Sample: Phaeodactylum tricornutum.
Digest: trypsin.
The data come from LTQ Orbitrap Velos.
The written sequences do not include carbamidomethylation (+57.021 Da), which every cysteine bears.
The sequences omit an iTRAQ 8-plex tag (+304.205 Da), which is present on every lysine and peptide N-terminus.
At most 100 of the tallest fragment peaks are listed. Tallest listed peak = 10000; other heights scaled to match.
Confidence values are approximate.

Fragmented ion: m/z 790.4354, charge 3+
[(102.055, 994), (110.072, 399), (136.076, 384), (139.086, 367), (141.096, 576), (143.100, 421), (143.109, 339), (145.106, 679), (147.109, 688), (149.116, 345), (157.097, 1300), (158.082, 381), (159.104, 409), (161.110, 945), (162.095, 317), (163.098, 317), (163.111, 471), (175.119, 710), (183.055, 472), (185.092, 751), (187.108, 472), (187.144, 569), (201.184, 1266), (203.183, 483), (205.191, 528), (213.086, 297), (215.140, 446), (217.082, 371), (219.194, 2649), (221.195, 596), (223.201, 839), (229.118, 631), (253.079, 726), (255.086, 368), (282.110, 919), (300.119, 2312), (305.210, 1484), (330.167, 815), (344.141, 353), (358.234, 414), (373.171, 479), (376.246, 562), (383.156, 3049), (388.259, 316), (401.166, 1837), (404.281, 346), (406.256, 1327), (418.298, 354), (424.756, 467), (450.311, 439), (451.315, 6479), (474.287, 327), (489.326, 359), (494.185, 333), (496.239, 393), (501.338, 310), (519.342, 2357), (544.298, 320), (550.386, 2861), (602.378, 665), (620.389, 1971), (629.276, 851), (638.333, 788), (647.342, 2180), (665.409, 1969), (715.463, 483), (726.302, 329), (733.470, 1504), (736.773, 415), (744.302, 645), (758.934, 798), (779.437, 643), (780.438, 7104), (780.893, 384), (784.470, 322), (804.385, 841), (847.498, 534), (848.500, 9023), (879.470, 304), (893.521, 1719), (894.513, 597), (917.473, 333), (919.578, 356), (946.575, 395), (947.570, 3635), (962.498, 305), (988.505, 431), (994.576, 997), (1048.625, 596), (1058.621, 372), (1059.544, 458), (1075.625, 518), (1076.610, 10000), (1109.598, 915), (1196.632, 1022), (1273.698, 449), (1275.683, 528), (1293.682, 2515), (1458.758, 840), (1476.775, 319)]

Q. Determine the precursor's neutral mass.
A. 2368.284 Da, obtained as 3 × (m/z − 1.00728).

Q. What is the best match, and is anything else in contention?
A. TITLDVEPSDTIDN(+0.98)VK (near certain)

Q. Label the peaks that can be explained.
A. 102.055 is imm. E; 157.097 is int. PS-CO; 185.092 is int. PS; 187.144 is int. IT-CO; 215.140 is int. IT; 217.082 is int. DT; 229.118 is int. LD; 282.110 is int. PSD-H2O; 300.119 is int. PSD; 305.210 is intact tag; 330.167 is int. TLD; 344.141 is int. DVE; 401.166 is int. PSDT; 406.256 is b1; 451.315 is y1; 501.338 is b2-H2O; 519.342 is b2; 550.386 is y2; 602.378 is b3-H2O; 620.389 is b3; 629.276 is int. PSDTID; 638.333 is y9-H2O(2+); 647.342 is y9(2+); 665.409 is y3; 715.463 is b4-H2O; 733.470 is b4; 780.438 is y4; 848.500 is b5; 893.521 is y5; 917.473 is y14-NH3(2+); 919.578 is a6; 947.570 is b6; 994.576 is y6; 1076.610 is b7; 1109.598 is y7; 1196.632 is y8; 1275.683 is y9-H2O; 1293.682 is y9; 1458.758 is b11-H2O; 1476.775 is b11